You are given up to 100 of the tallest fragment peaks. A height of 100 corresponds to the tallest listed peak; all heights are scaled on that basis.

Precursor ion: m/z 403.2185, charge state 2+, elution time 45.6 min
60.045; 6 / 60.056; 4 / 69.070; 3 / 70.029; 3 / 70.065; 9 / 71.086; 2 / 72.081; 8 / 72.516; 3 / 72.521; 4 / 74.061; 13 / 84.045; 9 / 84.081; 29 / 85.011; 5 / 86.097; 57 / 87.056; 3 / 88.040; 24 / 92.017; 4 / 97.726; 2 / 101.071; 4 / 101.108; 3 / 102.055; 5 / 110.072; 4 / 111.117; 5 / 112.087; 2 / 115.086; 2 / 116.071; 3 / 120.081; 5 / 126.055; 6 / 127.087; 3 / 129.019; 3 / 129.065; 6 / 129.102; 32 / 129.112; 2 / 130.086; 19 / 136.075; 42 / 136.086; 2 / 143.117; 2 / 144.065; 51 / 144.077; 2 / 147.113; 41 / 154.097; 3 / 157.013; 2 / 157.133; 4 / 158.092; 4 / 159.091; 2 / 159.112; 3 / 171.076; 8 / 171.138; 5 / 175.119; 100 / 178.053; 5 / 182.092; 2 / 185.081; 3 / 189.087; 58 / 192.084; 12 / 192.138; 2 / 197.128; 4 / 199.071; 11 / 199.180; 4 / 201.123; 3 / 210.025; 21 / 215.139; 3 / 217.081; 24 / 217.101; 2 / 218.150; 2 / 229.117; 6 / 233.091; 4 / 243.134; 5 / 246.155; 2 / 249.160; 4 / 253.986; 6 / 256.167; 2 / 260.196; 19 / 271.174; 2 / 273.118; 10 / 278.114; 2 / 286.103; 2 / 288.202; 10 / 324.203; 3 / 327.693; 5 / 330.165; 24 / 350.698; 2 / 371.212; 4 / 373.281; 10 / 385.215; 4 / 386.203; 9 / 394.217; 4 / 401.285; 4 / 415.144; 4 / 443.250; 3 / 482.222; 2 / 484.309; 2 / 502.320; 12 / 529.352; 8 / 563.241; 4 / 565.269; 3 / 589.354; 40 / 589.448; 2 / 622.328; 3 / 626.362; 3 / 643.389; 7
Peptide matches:
- DTSELIK [98%]
Calculated monoisotopic mass: 804.4229 Da
Precursor mass error: -0.6 ppm
Matched intensity: 47%
Protein match: Apolipophorins (apolpp, Q9V496)
Organism: Drosophila melanogaster
Measured neutral mass: 804.422 Da
Order not shown by the fragments: D1-T2
Matched peaks:
ion	m/z
y1+	147.113
y2+	260.196
y3+	373.281
y4+	502.320
y5+	589.354
b2+	217.081
y1-H2O+	129.102
y1-NH3+	130.086
y4-H2O+	484.309
b2-H2O+	199.071
b3-H2O+	286.103
b4-H2O+	415.144
a1+	88.040
a2+	189.087
int SEL	330.165
int SELI	443.250
S immonium	60.045
T immonium	74.061
E-H2O immonium	84.045
K-NH3 immonium	84.081
L/I immonium	86.097
K immonium	101.108
E immonium	102.055

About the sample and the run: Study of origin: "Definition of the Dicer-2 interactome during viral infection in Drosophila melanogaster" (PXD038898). Biological source: Drosophila melanogaster. Experimental condition: material: whole adult flies; extract: anti-GFP immunoprecipitate. Proteins were digested with trypsin. The instrument was Q Exactive.